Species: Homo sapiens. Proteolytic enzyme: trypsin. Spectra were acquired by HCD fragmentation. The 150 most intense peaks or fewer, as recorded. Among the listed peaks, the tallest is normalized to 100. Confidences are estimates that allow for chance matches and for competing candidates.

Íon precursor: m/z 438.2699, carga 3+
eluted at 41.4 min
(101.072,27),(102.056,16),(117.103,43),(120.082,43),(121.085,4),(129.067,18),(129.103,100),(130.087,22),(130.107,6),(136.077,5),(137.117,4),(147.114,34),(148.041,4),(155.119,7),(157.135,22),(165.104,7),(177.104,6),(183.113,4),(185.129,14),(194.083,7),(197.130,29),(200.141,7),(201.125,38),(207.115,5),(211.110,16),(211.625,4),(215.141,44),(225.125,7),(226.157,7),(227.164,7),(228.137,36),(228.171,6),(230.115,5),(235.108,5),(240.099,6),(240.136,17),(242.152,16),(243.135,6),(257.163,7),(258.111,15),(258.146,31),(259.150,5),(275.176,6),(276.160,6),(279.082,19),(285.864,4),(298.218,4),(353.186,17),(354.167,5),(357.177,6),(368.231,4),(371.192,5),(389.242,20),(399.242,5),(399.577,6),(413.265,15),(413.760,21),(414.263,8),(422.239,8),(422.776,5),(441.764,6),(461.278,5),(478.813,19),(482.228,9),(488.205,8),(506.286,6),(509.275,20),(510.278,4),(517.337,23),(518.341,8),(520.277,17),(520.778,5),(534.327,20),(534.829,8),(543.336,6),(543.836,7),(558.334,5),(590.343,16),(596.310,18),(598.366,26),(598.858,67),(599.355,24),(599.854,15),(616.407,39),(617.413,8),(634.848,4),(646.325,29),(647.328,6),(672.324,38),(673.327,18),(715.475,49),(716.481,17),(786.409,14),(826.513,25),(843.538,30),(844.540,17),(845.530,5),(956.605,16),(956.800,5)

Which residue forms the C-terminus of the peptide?
K, that is, lysine.

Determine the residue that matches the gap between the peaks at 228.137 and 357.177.
The gap is 129.040, which matches glutamate (E), residue mass 129.043.

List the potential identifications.
  VQEIQVVKLEK, probability 99%

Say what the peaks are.
immonium Q 101.072, immonium E 102.056, y1-18 129.103, y1-17 130.087, y1-18 M+1 130.107, y1 147.114, a2 200.141, b2-17 211.110, b2 228.137, y2-18 258.146, y2-18 M+1 259.150, y2 276.160, internal-QEI-18 353.186, b3 357.177, internal-QEI 371.192, y3 389.242, y7-18^2 413.265, y7-17^2 413.760, y7-17^2 M+1 414.263, y8^2 478.813, y4 517.337, y4 M+1 518.341, y9-18^2 534.327, y9-18^2 M+1 534.829, y9^2 543.336, y9^2 M+1 543.836, y10-18^2 598.366, y10-17^2 598.858, y10-17^2 M+1 599.355, y10-17^2 M+2 599.854, y5 616.407, y5 M+1 617.413, y6 715.475, y6 M+1 716.481, y7-17 826.513, y7 843.538, y7 M+1 844.540

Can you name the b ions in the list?
b2 and b3.

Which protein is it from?
Large ribosomal subunit protein bL19m (MRPL19, P49406), residues 171 to 181.